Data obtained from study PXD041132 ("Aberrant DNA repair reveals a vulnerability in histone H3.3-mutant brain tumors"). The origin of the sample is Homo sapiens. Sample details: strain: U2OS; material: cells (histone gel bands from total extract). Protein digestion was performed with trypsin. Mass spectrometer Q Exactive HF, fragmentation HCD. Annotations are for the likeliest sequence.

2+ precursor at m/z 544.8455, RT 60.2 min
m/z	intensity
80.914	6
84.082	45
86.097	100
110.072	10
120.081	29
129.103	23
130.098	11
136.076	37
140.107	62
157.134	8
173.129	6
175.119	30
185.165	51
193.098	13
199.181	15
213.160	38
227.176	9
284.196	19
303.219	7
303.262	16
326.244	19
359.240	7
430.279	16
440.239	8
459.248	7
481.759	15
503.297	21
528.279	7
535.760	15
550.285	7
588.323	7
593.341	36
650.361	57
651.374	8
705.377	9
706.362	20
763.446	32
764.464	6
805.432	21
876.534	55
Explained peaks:
m/z 86.10: immonium L/I
m/z 120.08: immonium F
m/z 175.12: y1
m/z 185.17: a2
m/z 199.18: LL-CO internal
m/z 213.16: b2
m/z 227.18: LL internal
m/z 326.24: b3
m/z 359.24: y2
m/z 503.30: y4
m/z 650.36: y5
m/z 763.45: y6
m/z 876.53: y7
Assignment: LVLLFSGK[Propionyl]R
Assignment confidence: fairly high
Modifications: propionylation on K8
Formula: C52H89N13O12
Monoisotopic mass: 1087.6754 Da
Explained intensity: 51%
Source protein: Phosphomevalonate kinase (PMVK, Q15126)
Position in protein: 10-18
Neutral mass: 1087.676 Da
Residues the ladder does not order: L1-V2, S6-G7